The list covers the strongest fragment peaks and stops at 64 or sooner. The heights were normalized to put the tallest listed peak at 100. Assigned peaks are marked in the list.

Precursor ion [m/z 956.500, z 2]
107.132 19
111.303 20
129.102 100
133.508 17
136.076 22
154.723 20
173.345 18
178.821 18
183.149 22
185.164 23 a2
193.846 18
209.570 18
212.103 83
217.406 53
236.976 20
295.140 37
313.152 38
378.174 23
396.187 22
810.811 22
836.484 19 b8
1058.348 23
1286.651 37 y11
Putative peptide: IVPNTTPLEEIESNKEV, tentative

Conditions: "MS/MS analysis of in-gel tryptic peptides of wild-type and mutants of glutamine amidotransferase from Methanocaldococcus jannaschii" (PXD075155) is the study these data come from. Organism(s): Methanocaldococcus jannaschii. Sample details: material: purified recombinant glutamine amidotransferase, in-gel tryptic peptides; genotype: D110N substitution. enzyme=trypsin. Recorded on Q Exactive HF.